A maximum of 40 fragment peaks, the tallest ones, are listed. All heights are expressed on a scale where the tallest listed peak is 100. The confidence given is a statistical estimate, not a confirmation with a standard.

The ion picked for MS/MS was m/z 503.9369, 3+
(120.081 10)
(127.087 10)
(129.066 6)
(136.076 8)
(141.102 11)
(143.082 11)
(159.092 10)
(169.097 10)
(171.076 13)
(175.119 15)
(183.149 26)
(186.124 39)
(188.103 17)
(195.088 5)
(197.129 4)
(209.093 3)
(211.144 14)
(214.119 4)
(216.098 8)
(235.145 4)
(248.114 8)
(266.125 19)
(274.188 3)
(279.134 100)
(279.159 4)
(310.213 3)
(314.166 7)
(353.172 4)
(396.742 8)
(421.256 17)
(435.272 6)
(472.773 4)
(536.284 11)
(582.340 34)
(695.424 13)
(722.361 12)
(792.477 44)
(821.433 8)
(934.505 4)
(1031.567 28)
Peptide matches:
  NVAGHPLVWDFVR	0.99
Modifications: none | Formula: C71H104N20O17 | Monoisotopic mass: 1508.7888 Da | Precursor mass error: +0.0 ppm | Bond coverage: 9 of 12 | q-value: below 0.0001 | Protein match: Aminopeptidase N (Anpep, P97449) | Position in protein: 868-880 | Organism: Mus musculus | Stretches of unproven order: N1-V2, A3-H5
Peak labels:
- immonium F, 120.081
- immonium W, 159.092
- y1, 175.119
- a2, 186.124
- b2, 214.119
- internal AGH, 266.125
- y2, 274.188
- internal PLV, 310.213
- y5-NH3^2, 353.172
- y3, 421.256
- y4, 536.284
- y5, 722.361
- y6, 821.433
- y7, 934.505
- y8, 1031.567

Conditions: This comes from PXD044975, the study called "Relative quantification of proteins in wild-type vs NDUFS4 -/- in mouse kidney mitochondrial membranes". The sample under study is from Mus musculus. Conditions of this sample: material: kidney mitochondrial membranes; genotype: wild type; health: healthy; time: age 4-5 weeks. The digest was prepared with trypsin. Precursors were fragmented using HCD; instrument: Q Exactive HF.